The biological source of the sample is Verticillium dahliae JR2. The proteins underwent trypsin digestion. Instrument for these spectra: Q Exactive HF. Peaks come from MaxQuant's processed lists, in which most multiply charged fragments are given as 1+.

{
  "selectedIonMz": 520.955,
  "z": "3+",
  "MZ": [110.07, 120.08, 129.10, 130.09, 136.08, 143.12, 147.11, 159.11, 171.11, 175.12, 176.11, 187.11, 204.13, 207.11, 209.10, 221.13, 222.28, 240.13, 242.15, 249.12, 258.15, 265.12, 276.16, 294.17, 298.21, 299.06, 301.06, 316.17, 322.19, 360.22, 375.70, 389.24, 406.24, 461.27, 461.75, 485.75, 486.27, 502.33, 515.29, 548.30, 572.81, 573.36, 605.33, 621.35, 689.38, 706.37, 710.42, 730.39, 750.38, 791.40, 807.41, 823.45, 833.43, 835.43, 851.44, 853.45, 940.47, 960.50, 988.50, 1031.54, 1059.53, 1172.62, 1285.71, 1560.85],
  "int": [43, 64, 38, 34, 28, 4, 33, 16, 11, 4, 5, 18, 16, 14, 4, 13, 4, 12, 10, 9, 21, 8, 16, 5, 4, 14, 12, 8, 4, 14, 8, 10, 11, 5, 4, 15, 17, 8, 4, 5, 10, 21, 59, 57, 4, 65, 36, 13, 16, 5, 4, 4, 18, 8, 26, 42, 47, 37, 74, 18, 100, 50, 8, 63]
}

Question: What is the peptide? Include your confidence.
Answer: HRVLDETHALLEK, firm, 99%

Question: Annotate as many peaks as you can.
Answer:
imm(H): 110.07
y1-H2O: 129.10
y1-NH3: 130.09
y1: 147.11
int HA: 209.10
y2-H2O: 258.15
y2: 276.16
b2: 294.17
int ALL: 298.21
int HAL: 322.19
b6²⁺: 375.70
y3: 389.24
y7²⁺: 406.24
b8-H2O²⁺: 485.75
y4: 502.33
parent-NH3³⁺: 515.29
y5: 573.36
b5: 621.35
y6: 710.42
b6: 750.38
a7: 823.45
b7-H2O: 833.43
b7: 851.44
a8: 960.50
b8: 988.50
a9: 1031.54
b9: 1059.53
b10: 1172.62
b11: 1285.71
parent: 1560.85

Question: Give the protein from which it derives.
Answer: Pyruvate decarboxylase (BJF96_g10023, A0A2J8D0J1), residues 233 to 245.

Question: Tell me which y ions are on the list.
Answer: y1, y2, y3, y4, y5, y6 and y7.

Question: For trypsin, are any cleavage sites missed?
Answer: The chain stayed uncut after R2, which makes 1.